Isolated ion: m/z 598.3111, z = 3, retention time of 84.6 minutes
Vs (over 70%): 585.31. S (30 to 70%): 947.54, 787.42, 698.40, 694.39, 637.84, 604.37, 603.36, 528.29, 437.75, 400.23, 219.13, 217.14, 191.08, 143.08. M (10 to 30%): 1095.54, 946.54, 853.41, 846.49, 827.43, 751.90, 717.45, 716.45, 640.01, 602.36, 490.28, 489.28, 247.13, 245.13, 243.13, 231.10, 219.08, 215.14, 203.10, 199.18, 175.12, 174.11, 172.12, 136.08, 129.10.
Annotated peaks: 136.08 -> imm Y | 175.12 -> y1 | 400.23 -> y4 | 528.29 -> y6 | 585.31 -> y7 | 698.40 -> y8 | 827.43 -> y9 | 853.41 -> b7 | 1095.54 -> b9
Best match: PKTTYFDIEIGGAPAGR
P(correct): 90%
Chemical formula: C81H125N21O25; Calculated mass: 1791.9155 Da; Error: -2.3 ppm; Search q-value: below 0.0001; Protein match: Peptidyl-prolyl cis-trans isomerase (NEMVEDRAFT_v1g237586, A7SXN2); Residues: 2-18; Protein's organism: Nematostella vectensis

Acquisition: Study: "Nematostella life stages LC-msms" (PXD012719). Organism of origin: Nematostella vectensis. The digest was prepared with trypsin. Which instrument and fragmentation? Q Exactive and HCD.